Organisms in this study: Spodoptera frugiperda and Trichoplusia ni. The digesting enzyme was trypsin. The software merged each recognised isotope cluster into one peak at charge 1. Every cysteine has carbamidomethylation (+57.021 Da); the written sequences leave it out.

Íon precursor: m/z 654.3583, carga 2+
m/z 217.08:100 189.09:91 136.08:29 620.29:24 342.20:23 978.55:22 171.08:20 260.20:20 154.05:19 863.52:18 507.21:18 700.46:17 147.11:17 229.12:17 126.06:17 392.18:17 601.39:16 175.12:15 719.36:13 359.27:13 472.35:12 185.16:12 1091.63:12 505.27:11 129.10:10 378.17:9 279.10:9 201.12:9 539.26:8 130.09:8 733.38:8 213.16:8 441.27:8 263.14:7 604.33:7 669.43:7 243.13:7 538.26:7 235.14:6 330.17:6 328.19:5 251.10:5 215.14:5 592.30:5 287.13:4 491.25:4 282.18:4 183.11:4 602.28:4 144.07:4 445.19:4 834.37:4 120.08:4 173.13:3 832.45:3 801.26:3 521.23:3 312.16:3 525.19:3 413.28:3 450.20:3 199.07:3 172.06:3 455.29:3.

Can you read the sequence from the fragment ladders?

Converting the precursor at m/z 654.3583 (2+) to neutral mass gives 1306.702 Da.

y ladder (C-terminus first), start = water + proton (19.018):
y1 147.11: +128.09 = K
y2 260.20: +113.09 = L/I
y3 359.27: +99.07 = V
y4 472.35: +113.08 = L/I
y5 601.39: +129.04 = E
y6 700.46: +99.07 = V
y7 863.52: +163.06 = Y
y8 978.55: +115.03 = D
y9 1091.63: +113.08 = L/I
Delta mass, final y ion to intact peptide (MH+): 216.08 = perhaps D + T, or E + S (order unknown)

The b-ion series, read from the N-terminus, with a start of 1.007 (one proton):
b2 217.08: +216.07 = perhaps D + T, or E + S (order unknown)
b3 330.17: +113.09 = L/I
b4 445.19: +115.02 = D

From these steps alone: <216.07>LDYVELVLK. I and L are not distinguished.

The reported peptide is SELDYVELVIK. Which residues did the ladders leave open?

- SE: calculated 216.075, observed 216.07
Calculated mass 1306.702 Da; observed 1306.702 Da.

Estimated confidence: very strong, 99%
Explained peaks: {"y1-H2O": 129.10, "y1-NH3": 130.09, "imm(Y)": 136.08, "y1": 147.11, "internal LV-CO": 185.16, "a2": 189.09, "b2-H2O": 199.07, "internal LD-CO": 201.12, "internal LV": 213.16, "internal EL-CO": 215.14, "b2": 217.08, "internal LD": 229.12, "internal YV-CO": 235.14, "internal EL": 243.13, "internal DY-CO": 251.10, "y2": 260.20, "internal YV": 263.14, "internal DY": 279.10, "b3-H2O": 312.16, "b3": 330.17, "internal VEL": 342.20, "y3": 359.27, "internal DYV": 378.17, "internal LDY": 392.18, "internal VELV": 441.27, "b4": 445.19, "internal ELVI": 455.29, "y4": 472.35, "internal LDYV": 491.25, "internal YVEL": 505.27, "internal DYVE": 507.21, "y5": 601.39, "y6": 700.46, "y7": 863.52, "y8": 978.55, "y9": 1091.63}